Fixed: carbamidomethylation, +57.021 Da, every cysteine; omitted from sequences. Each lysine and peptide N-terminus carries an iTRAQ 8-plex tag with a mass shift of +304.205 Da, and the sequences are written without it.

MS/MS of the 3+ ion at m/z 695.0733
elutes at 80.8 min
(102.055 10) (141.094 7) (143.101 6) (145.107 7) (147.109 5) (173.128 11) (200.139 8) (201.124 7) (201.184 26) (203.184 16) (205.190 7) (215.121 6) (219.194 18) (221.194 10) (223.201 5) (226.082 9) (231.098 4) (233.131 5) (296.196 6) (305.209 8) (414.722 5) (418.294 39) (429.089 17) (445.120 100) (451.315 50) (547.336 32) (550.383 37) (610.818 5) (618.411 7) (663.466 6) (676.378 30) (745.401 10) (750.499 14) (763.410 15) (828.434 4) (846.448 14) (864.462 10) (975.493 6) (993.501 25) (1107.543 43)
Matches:
1. LEESTENILSIVK [secure]
PTMs: only the fixed ones | Elemental formula: C78[13C]14H159N21[15N]2O30 | Intensity explained: 57% | Bonds covered: 11 of 12 | Observed mass: 2082.198 Da
Fragment matches:
imm E: 102.06
LS-28 internal: 173.13
LS internal: 201.12
TE internal: 231.10
intact tag: 305.21
b1: 418.29
y1: 451.32
b2: 547.34
y2: 550.38
y3: 663.47
b3: 676.38
b4-18: 745.40
y4: 750.50
b4: 763.41
b5-18: 846.45
b5: 864.46
b6-18: 975.49
b6: 993.50
b7: 1107.54

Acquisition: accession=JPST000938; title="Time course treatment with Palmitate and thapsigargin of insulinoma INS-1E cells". The biological source of the sample is Rattus rattus. Sample details: material: INS-1E insulinoma cells; strain: INS-1E. enzyme=trypsin. Mass spectrometer LTQ Orbitrap Velos, fragmentation HCD.